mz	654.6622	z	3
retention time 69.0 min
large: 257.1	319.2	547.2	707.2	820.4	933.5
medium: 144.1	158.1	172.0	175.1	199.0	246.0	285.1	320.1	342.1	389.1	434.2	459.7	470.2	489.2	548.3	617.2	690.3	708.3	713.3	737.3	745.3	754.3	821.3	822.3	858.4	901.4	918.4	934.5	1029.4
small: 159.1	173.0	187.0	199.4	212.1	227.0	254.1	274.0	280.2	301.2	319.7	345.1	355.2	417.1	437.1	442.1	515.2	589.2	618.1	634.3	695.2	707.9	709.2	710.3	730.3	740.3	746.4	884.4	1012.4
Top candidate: (cam)-NLKPEDFQLLC(cam)LDGSR
Probability: 80%
Alternative assignments: none
Measured neutral mass: 1960.965 Da
Marked peaks: y1 175.1; y3 319.2; y4 434.2; y5 547.2; y6 707.2; y7 820.4; y8 933.5; b1 172.0; b2 285.1; b6 754.3; b7 901.4; b8 1029.4; b8++ 515.2; y1-NH3 158.1; y3-H2O 301.2; y4-NH3 417.1; y6-NH3 690.3; b6-NH3 737.3; b7-NH3 884.4; a1 144.1; a2 257.1; y5 M+1 548.3; y7 M+1 821.3; y8 M+1 934.5

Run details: Protein digestion was performed with trypsin. Fragmentation mode: HCD. Expect fragment mass errors of up to 0.5 m/z.